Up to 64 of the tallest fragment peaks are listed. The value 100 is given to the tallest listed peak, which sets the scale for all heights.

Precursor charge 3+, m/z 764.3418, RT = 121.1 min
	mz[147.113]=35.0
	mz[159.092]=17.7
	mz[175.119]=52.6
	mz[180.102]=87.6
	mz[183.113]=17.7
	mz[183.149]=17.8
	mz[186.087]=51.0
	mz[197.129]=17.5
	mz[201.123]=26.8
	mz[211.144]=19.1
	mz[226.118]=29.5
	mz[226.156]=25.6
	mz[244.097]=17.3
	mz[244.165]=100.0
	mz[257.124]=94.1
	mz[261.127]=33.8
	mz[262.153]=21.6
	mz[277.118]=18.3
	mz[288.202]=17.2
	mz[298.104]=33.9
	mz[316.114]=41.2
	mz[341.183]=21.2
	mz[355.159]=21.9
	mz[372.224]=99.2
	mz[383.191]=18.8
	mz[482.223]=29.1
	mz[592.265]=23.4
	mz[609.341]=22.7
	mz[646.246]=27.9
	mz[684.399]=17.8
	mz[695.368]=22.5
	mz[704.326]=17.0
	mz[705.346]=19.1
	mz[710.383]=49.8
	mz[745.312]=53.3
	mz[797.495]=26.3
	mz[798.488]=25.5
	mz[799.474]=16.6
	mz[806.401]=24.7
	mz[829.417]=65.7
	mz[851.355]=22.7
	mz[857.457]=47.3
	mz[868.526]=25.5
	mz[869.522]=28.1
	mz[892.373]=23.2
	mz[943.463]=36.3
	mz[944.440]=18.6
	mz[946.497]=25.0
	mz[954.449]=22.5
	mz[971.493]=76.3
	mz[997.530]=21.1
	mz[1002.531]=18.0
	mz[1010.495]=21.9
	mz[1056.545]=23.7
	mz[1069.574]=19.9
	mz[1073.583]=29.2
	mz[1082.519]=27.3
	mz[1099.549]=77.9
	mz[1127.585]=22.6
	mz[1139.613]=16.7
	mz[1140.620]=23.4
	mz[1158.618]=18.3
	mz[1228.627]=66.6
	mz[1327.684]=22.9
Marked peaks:
mz,ion
175.119,y(1) +R
288.202,y(2) +I
1010.495,y(8)
646.246,b(5)
745.312,b(6) +V
892.373,b(7) +F
946.497,y(8)-64
Proposed peptides:
* DYHTEVFQTC(cam)SEVM(ox)M(ox)LIR (0.90)
PTMs: carbamidomethylation on C10, oxidation on M14 and oxidation on M15
Monoisotopic mass: 2290.0068 Da
Explained intensity: 10%
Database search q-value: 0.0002
Protein: Enoyl-CoA hydratase domain-containing protein 3, mitochondrial (Echdc3, Q3MIE0)
Taxon: Rattus norvegicus
Neutral mass: 2290.004 Da
Another precursor seems to contribute: EADIQNFTSFISR/2 at m/z 764.38, with y(2) 262.153, b(3) 316.114, y(6) 710.383, y(8) 971.493, y(9) 1099.549

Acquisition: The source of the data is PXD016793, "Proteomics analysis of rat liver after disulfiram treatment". Organism: Rattus norvegicus. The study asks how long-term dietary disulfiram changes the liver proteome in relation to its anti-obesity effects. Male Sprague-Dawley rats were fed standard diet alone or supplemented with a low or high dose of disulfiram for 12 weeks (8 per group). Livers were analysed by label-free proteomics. Recorded for this sample: strain: Sprague-Dawley; material: liver; treatment: none (standard diet alone); dose: 0 mg/kg body weight; medium: standard diet; time: 12 weeks. The sample was digested using trypsin. Acquisition details: instrument Q Exactive, fragmentation HCD.